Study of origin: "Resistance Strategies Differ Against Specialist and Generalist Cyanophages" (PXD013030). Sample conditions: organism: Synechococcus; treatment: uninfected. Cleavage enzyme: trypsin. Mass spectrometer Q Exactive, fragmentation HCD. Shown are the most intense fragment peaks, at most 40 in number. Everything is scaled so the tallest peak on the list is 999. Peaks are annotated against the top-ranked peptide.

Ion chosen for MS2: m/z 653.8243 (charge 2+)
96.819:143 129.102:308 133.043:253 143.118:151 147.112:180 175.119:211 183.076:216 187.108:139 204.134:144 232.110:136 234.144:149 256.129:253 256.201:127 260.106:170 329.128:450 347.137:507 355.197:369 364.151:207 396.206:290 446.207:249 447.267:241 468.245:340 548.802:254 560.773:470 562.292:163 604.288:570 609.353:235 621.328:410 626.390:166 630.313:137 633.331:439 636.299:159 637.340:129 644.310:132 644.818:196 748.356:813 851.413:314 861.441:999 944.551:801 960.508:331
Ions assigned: y1 (147.112), y4 (447.267), y5 (562.292), y6 (633.331), y7 (748.356), y8 (861.441), y9 (960.508), y10++ (560.773), y11++ (604.288), b2 (187.108), b3 (347.137), b4 (446.207), y1-H2O (129.102), b3-H2O (329.128), parent-H2O++ (644.818), internal-C[Carbamidomethyl]V-CO (232.110), internal-C[Carbamidomethyl]V (260.106), immonium C(cam) (133.043)
Peptide call: VSC[Carbamidomethyl]VIDADSGRK (confident, 99%)
Modified residues: carbamidomethylation on C3
Formula: C52H91N17O20S
Theoretical neutral mass: 1305.6347 Da
Precursor mass error: -0.5 ppm
Backbone bonds with an ion: 9 of 11
Precursor neutral mass: 1305.634 Da